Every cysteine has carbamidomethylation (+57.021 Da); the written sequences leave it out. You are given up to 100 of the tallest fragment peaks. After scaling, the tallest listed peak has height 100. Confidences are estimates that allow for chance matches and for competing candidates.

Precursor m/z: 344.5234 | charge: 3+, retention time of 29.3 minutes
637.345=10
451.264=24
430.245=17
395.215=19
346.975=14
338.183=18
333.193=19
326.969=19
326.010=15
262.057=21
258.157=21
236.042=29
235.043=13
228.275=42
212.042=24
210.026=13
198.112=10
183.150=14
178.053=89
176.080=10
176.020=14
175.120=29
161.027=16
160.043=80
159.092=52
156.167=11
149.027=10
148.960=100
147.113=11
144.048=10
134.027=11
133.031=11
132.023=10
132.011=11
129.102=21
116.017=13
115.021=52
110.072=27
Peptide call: TRHWLYR
Estimated confidence: probable, 95%
Elemental formula: C48H70N16O10; Error: +2.2 ppm; Explained intensity: 23%; Measured neutral mass: 1030.548 Da; Order taken from the database: T1-R2
What each peak is: y1 at 175.120 | y2 at 338.183 | y3 at 451.264 | y4 at 637.345 | b2 at 258.157 | b3 at 395.215 | b3 2+ at 198.112 | imm(H) at 110.072 | imm(W) at 159.092

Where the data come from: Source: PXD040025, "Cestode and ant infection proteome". Taxonomy: Temnothorax nylanderi. Digestion enzyme: trypsin. Acquisition details: instrument Q Exactive HF, fragmentation HCD.